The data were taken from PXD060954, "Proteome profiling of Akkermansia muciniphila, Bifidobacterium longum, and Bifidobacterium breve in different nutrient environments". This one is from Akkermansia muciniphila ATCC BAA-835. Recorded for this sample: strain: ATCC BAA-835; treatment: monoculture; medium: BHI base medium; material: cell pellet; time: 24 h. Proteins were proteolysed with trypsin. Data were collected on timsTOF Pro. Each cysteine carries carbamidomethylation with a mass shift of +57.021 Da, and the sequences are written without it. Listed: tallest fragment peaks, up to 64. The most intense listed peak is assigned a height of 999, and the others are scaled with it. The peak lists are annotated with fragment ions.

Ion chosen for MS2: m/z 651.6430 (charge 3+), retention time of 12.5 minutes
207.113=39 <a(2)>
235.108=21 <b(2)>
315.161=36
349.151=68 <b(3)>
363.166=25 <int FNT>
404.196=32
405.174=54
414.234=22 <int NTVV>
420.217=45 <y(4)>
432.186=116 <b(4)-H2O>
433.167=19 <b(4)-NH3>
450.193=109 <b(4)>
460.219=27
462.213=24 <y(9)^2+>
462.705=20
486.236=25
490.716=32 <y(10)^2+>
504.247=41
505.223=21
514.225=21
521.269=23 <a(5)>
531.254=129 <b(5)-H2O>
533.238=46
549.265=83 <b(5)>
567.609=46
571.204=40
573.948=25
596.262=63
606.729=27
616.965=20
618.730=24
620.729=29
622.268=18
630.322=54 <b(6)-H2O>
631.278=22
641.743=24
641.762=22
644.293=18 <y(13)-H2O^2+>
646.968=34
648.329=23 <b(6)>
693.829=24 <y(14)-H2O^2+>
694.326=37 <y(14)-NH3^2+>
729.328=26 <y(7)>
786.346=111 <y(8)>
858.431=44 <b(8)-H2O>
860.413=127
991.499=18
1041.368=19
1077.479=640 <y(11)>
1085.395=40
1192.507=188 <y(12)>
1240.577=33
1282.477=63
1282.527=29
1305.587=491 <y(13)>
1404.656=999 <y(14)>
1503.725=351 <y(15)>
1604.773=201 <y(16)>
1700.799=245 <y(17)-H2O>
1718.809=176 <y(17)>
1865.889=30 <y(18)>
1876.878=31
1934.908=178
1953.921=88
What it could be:
1. SFNTVVIDPGHGGHDSGTR (prob. 99%)
Mods: none | Formula: C82H125N27O29 | Precursor mass error: -3.3 ppm | Share of listed intensity explained: 77% | Cleavages seen: 13 of 18 | Protein: N-acetylmuramoyl-L-alanine amidase (Amuc_0664, B2UPW6) | Species: Akkermansia muciniphila | Precursor neutral mass: 1951.907 Da